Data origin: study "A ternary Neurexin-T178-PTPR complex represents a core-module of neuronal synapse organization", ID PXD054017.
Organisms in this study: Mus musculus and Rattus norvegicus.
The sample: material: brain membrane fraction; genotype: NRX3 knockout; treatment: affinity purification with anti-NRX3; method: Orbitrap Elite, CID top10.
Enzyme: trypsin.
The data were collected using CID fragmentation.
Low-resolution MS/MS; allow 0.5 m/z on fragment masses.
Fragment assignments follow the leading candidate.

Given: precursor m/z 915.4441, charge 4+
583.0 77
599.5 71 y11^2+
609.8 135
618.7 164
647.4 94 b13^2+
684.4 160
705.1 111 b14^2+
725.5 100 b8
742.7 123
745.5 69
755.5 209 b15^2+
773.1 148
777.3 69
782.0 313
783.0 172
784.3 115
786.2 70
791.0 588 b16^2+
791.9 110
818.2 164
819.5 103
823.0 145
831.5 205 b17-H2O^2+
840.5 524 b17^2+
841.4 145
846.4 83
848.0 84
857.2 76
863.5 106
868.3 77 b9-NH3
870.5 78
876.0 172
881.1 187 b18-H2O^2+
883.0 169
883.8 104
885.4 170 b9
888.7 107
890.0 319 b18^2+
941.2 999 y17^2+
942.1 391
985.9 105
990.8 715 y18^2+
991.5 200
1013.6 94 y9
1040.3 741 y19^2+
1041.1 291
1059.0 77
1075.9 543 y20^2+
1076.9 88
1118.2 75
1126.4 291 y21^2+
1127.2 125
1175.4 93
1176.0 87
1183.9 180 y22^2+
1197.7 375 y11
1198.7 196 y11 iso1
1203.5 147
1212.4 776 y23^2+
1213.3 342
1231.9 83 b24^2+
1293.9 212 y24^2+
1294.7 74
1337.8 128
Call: RPGASQAGC[Carbamidomethyl]TSYGDTAVVPSEEKLPSSYSSLTLDK 0.90
Modifications: carbamidomethylation on C9
Theoretical neutral mass: 3657.7468 Da
Share of listed intensity explained: 59%
Bonds covered: 12 of 34
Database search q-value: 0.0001